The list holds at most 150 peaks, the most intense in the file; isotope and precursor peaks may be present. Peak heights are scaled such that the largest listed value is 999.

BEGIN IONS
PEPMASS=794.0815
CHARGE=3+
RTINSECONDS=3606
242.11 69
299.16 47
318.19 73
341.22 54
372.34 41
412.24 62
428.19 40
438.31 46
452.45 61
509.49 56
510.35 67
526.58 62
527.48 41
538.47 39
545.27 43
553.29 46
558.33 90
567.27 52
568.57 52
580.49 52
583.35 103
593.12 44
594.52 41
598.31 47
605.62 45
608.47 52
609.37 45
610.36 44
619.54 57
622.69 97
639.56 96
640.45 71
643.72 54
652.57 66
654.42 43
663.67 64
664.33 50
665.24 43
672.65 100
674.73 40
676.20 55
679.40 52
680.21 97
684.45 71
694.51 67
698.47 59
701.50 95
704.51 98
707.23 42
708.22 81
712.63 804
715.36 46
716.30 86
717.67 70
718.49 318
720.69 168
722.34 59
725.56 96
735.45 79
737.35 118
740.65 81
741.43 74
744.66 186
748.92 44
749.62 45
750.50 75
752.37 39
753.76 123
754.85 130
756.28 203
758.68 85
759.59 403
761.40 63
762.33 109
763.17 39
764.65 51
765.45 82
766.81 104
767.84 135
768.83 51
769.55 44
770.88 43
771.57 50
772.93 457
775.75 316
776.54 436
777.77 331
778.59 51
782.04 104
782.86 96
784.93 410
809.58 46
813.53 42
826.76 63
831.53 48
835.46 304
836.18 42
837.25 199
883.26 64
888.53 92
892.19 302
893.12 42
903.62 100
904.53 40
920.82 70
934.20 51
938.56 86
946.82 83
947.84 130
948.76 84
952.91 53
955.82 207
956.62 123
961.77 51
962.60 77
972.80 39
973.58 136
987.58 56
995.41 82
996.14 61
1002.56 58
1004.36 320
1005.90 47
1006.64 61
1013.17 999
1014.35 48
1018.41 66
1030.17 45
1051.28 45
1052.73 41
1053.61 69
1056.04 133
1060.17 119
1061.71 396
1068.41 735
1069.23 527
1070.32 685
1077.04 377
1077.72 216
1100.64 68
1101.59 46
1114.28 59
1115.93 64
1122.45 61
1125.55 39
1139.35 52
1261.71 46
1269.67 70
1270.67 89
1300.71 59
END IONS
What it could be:
- NLQNQIDNLK[Label:13C(6)15N(2)]QQEQNK[Label:13C(6)15N(2)]ADSK[Label:13C(6)15N(2)] (moderate, 80%)
Neutral mass: 2379.223 Da
Interpreted peaks:
242.11: y2
428.19: y4
835.46: y14(2+)
892.19: y15(2+)
955.82: y16(2+)
1013.17: y17(2+)
1077.04: y18(2+)
718.49: y18(3+)
756.28: y19(3+)
598.31: b5
1053.61: b9
1070.32: b18(2+)

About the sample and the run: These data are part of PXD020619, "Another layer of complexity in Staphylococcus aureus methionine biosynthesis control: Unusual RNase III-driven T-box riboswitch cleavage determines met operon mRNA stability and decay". Organism(s): Staphylococcus aureus subsp. aureus str. Newman. The proteins had been digested by trypsin. The technique used to fragment the peptides was CID. Low-resolution MS/MS; allow 0.5 m/z on fragment masses.